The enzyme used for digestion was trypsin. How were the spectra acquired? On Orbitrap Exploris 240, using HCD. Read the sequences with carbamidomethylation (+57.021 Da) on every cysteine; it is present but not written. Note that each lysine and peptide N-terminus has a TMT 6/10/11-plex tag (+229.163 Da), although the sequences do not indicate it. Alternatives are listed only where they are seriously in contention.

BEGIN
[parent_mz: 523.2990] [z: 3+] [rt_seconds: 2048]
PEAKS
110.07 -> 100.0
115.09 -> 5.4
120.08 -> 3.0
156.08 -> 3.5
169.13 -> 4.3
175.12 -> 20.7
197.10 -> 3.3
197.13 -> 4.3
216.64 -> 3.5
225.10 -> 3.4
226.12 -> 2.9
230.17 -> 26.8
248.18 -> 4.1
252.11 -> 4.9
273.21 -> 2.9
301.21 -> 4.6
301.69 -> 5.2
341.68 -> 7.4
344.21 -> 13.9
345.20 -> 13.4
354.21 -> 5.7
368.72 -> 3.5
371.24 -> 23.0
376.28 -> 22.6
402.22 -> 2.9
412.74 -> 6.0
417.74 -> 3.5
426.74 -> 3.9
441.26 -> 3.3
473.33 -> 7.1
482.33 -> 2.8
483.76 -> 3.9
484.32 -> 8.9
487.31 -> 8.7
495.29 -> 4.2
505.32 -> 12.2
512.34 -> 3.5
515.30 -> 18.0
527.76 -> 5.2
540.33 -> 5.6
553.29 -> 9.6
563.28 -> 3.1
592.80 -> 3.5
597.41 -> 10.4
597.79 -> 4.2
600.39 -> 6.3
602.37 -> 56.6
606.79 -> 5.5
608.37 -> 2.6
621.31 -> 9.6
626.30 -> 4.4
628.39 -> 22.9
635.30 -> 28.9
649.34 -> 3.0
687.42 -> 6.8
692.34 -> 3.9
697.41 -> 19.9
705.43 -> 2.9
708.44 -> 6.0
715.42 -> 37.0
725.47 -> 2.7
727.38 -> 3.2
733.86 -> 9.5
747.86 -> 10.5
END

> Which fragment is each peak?
y1+ +K at 376.28; y2+ +E at 505.32; y3+ +P at 602.37; y3++ at 301.69; b1+ +N(+0.98) at 345.20; b2+ +G at 402.22; b3+ +L at 515.30; b4+ +L at 628.39; b5+ +S at 715.42; b6++ +H at 426.74; b7++ +N at 483.76; b5-H2O+ at 697.41; b6-H2O++ at 417.74; a3+ at 487.31; a4+ at 600.39; a5+ at 687.42; int. SH-CO at 197.10; int. SH at 225.10; int. HN at 252.11; imm H at 110.07; cleaved tag at 230.17

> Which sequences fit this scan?
N(+0.98)GLLSHNPEK (98%)

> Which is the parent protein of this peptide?
55 kDa erythrocyte membrane protein (Mpp1, P70290), residues 300 to 309.

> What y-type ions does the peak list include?
y1, y2 and y3.